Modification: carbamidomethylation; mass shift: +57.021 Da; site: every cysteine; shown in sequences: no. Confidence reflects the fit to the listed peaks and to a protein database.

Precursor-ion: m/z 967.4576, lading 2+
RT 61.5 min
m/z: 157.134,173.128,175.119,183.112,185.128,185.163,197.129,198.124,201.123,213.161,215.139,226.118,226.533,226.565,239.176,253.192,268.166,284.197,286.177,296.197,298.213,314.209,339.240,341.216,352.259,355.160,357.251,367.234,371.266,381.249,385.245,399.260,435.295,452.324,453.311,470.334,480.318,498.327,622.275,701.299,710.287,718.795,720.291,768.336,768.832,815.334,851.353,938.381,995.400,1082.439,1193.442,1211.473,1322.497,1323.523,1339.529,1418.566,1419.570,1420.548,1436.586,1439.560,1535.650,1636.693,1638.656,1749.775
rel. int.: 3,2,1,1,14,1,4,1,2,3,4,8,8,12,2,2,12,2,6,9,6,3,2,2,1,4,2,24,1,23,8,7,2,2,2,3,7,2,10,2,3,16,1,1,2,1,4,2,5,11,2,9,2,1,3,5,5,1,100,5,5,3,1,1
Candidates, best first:
  IALTVPQESGSGGDTCWR - 99%
Chemical formula: C81H128N24O29S | Error: +0.3 ppm | Backbone bonds with an ion: 12 of 17 | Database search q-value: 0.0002 | Observed mass: 1932.901 Da | Residues whose order the peaks leave open: I1-A2, G12-D14, T15-W17
Matched peaks:
175.119: y1
622.275: y4
851.353: y7
938.381: y8
995.400: y9
1082.439: y10
1211.473: y11
1339.529: y12
1436.586: y13
718.795: y13++
1535.650: y14
768.336: y14++
1636.693: y15
1749.775: y16
185.128: b2
298.213: b3
399.260: b4
498.327: b5
1322.497: y12-NH3
1418.566: y13-H2O
1419.570: y13-NH3
710.287: y13-NH3++
381.249: b4-H2O
480.318: b5-H2O
157.134: a2
371.266: a4
470.334: a5
173.128: internal TV-CO
183.112: internal TV-H2O
197.129: internal VP
198.124: internal PQ-CO
201.123: internal TV
215.139: internal LT
226.118: internal PQ
268.166: internal ALT-H2O
286.177: internal ALT
296.197: internal LTV-H2O
314.209: internal LTV
355.160: internal PQE
385.245: internal ALTV
768.832: y14++ 13C

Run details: This one is from Fomitopsis pinicola. Enzyme: trypsin. Data acquired on Orbitrap Exploris 480.